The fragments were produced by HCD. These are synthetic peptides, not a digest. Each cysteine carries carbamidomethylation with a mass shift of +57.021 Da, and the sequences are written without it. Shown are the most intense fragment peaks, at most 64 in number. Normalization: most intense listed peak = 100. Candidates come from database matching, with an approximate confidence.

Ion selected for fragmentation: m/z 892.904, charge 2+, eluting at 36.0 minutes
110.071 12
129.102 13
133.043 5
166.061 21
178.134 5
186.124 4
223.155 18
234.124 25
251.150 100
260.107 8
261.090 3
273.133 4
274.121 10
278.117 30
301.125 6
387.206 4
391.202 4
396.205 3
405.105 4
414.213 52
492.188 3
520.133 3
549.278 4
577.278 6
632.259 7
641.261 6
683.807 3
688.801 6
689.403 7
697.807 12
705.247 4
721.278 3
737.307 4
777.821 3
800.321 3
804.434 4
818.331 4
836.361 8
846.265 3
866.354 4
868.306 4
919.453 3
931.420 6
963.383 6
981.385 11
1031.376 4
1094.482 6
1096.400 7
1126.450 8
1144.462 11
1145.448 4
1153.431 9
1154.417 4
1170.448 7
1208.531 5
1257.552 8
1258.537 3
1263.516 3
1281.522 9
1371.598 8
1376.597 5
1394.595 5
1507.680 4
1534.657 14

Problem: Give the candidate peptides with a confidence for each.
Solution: LHYYCEDDGKLLCV, probability 0.99

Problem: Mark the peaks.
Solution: imm(H) 110.07; imm(C(cam)) 133.04; internal GK 186.12; a(2) 223.16; b(2) 251.15; y(2)-H2O 260.11; internal LC 274.12; y(2) 278.12; internal LLC 387.21; y(3) 391.20; b(3)-H2O 396.21; internal CED 405.11; b(3) 414.21; internal CEDD 520.13; a(4) 549.28; b(4) 577.28; b(10)-H2O^2+ 632.26; b(10)^2+ 641.26; b(11)-H2O^2+ 688.80; y(6) 689.40; b(11)^2+ 697.81; b(5) 737.31; y(7) 804.43; y(13)^2+ 836.36; b(6) 866.35; y(8) 919.45; b(7) 981.39; b(8) 1096.40; b(9) 1153.43; y(10) 1208.53; b(10)-H2O 1263.52; b(10) 1281.52; y(11) 1371.60; b(11)-H2O 1376.60; b(11) 1394.60; b(12) 1507.68; y(12) 1534.66

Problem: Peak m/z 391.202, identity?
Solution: The ion y(3) accounts for m/z 391.202: the last 3 residues (LCV), charge 1+.

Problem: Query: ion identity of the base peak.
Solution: m/z 251.150, ion b(2), the first 2 residues (LH), charge 1+.

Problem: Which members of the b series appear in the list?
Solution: b2, b3, b4, b5, b6, b7, b8, b9, b10, b11 and b12.

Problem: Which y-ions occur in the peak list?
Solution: y2, y3, y6, y7, y8, y10, y11, y12 and y13.